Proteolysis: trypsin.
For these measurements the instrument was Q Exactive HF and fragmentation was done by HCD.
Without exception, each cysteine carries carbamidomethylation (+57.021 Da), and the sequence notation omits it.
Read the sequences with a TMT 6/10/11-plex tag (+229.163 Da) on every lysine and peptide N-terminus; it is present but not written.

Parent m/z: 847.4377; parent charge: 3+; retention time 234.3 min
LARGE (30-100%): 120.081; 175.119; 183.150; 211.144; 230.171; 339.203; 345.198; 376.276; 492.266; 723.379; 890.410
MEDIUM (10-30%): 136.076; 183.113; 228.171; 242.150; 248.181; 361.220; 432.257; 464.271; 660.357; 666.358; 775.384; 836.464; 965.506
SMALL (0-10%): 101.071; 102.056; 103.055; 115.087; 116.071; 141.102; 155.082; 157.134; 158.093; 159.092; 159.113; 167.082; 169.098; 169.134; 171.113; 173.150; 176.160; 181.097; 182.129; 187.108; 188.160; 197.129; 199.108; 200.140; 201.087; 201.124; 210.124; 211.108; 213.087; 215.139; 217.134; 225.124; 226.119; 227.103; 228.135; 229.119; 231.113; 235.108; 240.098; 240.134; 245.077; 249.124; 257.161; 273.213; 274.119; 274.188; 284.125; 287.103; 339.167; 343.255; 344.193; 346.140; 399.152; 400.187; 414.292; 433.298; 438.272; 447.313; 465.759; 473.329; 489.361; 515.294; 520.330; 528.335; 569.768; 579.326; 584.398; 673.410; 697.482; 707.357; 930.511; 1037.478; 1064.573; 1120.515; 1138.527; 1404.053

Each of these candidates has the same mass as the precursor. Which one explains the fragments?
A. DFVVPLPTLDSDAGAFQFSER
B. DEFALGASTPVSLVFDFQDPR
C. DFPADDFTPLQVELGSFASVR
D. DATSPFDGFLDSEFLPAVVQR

Answer: C, DFPADDFTPLQVELGSFASVR. Per candidate, the matched b and y ions number 3 for A, 2 for B, 17 for C and 2 for D.

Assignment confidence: 99%
Assignments: 101.071 -> Q immonium; 102.056 -> E immonium; 120.081 -> F immonium; 158.093 -> y(1)-NH3; 175.119 -> y(1); 230.171 -> tag ion; 257.161 -> y(2)-NH3; 274.188 -> y(2); 284.125 -> int. PAD; 339.203 -> int. PLQ; 344.193 -> y(3)-NH3; 345.198 -> b(1); 361.220 -> y(3); 399.152 -> int. PADD; 432.257 -> y(4); 438.272 -> int. PLQV; 464.271 -> a(2); 492.266 -> b(2); 579.326 -> y(5); 660.357 -> b(4); 666.358 -> y(6); 723.379 -> y(7); 775.384 -> b(5); 836.464 -> y(8); 890.410 -> b(6); 965.506 -> y(9); 1037.478 -> b(7); 1064.573 -> y(10); 1120.515 -> b(8)-H2O; 1138.527 -> b(8)